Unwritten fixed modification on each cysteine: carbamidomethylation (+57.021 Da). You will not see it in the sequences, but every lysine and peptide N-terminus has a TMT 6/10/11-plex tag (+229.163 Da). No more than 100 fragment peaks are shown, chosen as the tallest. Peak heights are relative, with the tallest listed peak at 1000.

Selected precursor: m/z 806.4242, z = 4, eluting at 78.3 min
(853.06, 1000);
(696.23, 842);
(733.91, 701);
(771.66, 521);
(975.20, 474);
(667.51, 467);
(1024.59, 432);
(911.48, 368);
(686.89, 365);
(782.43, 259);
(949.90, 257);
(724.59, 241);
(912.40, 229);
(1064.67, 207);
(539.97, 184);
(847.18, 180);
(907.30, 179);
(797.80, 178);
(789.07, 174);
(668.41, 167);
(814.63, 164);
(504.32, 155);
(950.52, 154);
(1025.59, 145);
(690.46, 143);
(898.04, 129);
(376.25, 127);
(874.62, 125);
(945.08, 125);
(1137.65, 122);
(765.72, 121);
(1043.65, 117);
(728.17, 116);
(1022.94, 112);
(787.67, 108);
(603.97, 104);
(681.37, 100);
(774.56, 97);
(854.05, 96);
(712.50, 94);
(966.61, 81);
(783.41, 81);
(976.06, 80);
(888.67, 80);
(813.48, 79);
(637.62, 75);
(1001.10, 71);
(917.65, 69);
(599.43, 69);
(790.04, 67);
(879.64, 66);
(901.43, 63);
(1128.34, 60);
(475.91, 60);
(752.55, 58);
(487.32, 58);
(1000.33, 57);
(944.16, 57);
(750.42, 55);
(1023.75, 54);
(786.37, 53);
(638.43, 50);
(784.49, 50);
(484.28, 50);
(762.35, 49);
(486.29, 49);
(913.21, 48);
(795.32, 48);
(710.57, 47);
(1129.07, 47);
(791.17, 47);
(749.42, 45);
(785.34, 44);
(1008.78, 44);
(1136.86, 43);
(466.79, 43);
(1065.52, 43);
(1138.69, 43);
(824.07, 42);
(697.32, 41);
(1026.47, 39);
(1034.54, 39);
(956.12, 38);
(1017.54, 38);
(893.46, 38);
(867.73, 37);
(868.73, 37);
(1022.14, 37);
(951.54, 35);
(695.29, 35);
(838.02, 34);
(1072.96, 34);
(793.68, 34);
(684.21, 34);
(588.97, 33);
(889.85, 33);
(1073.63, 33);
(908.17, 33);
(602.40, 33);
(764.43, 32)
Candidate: QQILTHQQQLEEQDHLLEDYQK
Match probability: 99%
Alternatives: n/a
Mods: only the fixed ones
Formula: C135[13C]8H226N36[15N]2O46
Monoisotopic mass: 3221.6723 Da
Mass error: -1.4 ppm
Backbone bonds with an ion: 17 of 21
Observed mass: 3221.668 Da
Residues whose order the peaks leave open: Q1-I3, E12-D14
Annotated peaks: y1 at 376.25, y2-NH3 at 487.32, y2 at 504.32, b7++ at 539.97, b3 at 599.43, b8++ at 603.97, y3 at 667.51, y3 M+1 at 668.41, b15+++ at 696.23, b4 at 712.50, b10++ at 724.59, b16+++ at 733.91, y4-H2O at 764.43, b17+++ at 771.66, y4 at 782.43, y4 M+1 at 783.41, b11++ at 789.07, b5 at 813.48, y11++ at 824.07, b19+++ at 853.06, y5-H2O at 893.46, y5 at 911.48, y5 M+1 at 912.40, y13++ at 945.08, b6 at 950.52, b6 M+1 at 951.54, b14++ at 975.20, y6 at 1024.59, y6 M+1 at 1025.59, b15++ at 1043.65, y7 at 1137.65, y7 M+1 at 1138.69

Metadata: organism=Homo sapiens. Sample conditions: fraction: 18. The protease here was trypsin. The mass spectrometer used was Orbitrap Fusion Lumos, with CID as the fragmentation method. The fragment scans are low resolution (about ±0.5 m/z).